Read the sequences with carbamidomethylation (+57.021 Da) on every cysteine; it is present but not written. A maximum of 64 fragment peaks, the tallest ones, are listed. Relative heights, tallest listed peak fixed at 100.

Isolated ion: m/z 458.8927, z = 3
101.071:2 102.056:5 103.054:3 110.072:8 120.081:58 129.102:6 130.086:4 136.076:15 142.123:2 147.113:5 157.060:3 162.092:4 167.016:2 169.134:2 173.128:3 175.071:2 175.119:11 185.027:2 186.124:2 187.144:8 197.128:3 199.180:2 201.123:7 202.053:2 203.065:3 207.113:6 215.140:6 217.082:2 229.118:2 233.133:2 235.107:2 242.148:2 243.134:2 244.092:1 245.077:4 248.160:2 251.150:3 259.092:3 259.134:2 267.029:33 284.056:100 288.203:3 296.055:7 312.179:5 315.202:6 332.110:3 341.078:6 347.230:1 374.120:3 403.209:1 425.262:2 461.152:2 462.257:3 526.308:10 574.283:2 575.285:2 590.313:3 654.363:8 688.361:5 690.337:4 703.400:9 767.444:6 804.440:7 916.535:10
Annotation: y1 +R 175.119, y2 +H 312.179, y3 +L 425.262, y4 +T 526.308, y5 +Q 654.363, y6 +L 767.444, b2 +FS 235.107, a2 207.113, int. SDE 332.110, int. DEE 374.120, int. SDEE 461.152, Imm-Q 101.071, Imm-E 102.056, Imm-H 110.072, Imm-F 120.081
Rank 1: FSDEELQTLHR 0.99
PTMs: none; Formula: C59H91N17O21; Intensity explained: 29%; Source protein: Alpha-2-macroglobulin receptor-associated protein precursor (lrpap1, A0A8M1PJ59); Position in protein: 151-161; Species: Danio rerio; Neutral mass: 1373.656 Da; Residues whose order the peaks leave open: F1-S2, D3-E5

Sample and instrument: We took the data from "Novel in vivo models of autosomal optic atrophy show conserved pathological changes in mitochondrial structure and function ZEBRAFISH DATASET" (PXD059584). The sample was prepared from Danio rerio. Recorded for this sample: material: larval heads. Digested with trypsin. Spectra were acquired on Q Exactive. These are deconvoluted peaks, so an ion of higher charge, the precursor included, can appear at its 1+ m/z.